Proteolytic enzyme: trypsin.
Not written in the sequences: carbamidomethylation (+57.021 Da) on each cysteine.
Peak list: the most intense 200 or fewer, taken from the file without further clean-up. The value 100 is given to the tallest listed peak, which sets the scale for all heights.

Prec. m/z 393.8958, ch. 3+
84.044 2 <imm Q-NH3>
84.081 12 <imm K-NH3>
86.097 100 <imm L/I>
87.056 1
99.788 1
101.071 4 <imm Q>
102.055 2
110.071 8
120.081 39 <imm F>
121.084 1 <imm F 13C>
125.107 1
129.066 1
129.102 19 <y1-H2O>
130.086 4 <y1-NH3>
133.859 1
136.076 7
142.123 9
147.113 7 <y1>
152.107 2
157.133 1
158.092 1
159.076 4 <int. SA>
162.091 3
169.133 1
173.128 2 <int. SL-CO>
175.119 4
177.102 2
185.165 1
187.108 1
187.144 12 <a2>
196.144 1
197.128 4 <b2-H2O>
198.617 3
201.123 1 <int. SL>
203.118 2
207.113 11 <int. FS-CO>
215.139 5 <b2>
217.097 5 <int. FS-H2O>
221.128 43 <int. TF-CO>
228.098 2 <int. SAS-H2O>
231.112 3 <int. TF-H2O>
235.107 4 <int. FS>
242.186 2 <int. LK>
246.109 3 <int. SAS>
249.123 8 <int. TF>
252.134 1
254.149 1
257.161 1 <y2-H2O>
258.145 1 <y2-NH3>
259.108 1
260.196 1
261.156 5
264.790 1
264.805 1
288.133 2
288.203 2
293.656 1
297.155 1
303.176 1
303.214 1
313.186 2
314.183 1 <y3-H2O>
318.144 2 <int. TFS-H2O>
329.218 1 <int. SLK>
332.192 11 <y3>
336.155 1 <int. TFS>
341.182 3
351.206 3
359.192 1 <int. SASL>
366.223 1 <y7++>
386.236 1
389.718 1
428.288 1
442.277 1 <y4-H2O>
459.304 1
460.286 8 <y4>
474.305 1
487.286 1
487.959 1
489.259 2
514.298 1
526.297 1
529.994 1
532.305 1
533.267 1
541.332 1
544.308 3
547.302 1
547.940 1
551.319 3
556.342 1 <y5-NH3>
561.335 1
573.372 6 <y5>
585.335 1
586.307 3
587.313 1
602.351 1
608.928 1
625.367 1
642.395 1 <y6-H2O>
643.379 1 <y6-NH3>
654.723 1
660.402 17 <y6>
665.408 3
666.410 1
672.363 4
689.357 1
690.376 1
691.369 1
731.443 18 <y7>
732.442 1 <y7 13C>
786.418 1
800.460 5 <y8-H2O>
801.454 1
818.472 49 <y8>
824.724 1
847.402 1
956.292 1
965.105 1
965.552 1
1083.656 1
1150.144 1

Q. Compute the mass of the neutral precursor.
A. Computed: 1178.666 Da. Method: (m/z − 1.00728) × 3.

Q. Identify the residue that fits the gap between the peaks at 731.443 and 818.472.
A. Subtraction gives 87.029, which matches the residue mass of serine (S) (87.032).

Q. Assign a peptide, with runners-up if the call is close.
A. ITFSASLKGQK
ID confidence: 99%

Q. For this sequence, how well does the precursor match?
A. The expected m/z is 393.8959, making the error -0.3 ppm.

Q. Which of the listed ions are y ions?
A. y1, y3, y4, y5, y6, y7 and y8.